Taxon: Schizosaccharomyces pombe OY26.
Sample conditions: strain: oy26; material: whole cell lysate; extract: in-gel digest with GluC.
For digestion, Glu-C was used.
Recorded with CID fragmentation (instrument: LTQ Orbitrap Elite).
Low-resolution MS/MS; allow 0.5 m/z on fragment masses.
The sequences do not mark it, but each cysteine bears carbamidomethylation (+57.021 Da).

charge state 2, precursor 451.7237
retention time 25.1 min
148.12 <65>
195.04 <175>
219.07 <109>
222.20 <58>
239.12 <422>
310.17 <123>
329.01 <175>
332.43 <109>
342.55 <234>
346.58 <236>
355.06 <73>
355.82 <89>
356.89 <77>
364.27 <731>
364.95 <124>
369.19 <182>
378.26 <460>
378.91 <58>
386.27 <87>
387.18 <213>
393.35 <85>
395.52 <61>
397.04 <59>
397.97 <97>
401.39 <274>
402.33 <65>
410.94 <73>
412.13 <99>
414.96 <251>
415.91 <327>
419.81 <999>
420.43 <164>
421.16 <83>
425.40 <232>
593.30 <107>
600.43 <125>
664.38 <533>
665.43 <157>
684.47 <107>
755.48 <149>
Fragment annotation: y1 = 148.12, y2 = 219.07, b2-NH3 = 222.20, b2 = 239.12, b3 = 310.17, b7++ = 378.26, y7++ = 401.39, b4-NH3 = 421.16, y5 = 593.30, y6 = 664.38, y6 iso1 = 665.43, b6 = 684.47, b7 = 755.48
Candidates:
1. THAKM(+15.99)VAE (confident, 99%)
Mods: oxidation on M5 | Theoretical neutral mass: 901.4328 Da | Bond coverage: 5 of 7 | From protein: Elongation factor 3 (tef3, O94489) | Organism: Schizosaccharomyces pombe | Order taken from the database: K4-V6